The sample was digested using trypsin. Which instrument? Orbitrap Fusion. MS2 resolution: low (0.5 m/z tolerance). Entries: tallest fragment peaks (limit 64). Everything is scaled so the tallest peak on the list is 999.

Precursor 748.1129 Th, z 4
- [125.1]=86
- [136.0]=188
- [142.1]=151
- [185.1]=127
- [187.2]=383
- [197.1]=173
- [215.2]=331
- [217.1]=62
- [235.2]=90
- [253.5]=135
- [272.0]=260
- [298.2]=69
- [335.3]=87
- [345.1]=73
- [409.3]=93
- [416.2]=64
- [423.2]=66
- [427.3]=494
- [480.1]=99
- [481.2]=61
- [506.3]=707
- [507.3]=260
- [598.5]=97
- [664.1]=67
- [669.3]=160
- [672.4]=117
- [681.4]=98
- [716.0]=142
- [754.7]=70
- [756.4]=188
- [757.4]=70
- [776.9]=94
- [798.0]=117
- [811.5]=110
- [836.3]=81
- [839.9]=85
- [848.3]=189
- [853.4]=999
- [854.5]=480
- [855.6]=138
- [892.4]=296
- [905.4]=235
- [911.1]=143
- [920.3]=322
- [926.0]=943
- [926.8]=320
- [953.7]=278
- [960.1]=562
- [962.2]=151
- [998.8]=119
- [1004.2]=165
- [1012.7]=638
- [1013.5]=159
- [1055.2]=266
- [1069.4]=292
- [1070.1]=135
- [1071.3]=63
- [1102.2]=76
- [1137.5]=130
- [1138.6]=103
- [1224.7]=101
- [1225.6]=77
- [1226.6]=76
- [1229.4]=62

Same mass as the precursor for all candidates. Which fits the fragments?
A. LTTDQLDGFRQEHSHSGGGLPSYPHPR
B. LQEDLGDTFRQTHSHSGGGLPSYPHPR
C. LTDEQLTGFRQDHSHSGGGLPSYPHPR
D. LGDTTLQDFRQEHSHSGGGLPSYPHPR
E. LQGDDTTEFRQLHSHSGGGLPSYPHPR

The answer is A. Counting the matched b and y ions gives 22 for A, 16 for B, 17 for C, 17 for D and 15 for E.

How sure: 99%
Marked peaks: 409.3 is y(3); 506.3 is y(4); 669.3 is y(5); 335.3 is y(5)++; 756.4 is y(6); 853.4 is y(7); 427.3 is y(7)++; 1137.5 is y(11); 1224.7 is y(12); 681.4 is y(13)++; 1102.2 is y(20)++; 892.4 is y(24)+++; 926.0 is y(25)+++; 215.2 is b(2); 1012.7 is b(19)++; 1069.4 is b(20)++; 836.3 is y(7)-NH3; 197.1 is b(2)-H2O; 298.2 is b(3)-H2O; 187.2 is a(2); 672.4 is b(6) or y(13)-H2O++; 716.0 is y(14)-H2O++ or y(19)+++; 136.0 is immonium Y; 507.3 is y(4) isotope; 757.4 is y(6) isotope; 854.5 is y(7) isotope; 1138.6 is y(11) isotope; 1225.6 is y(12) isotope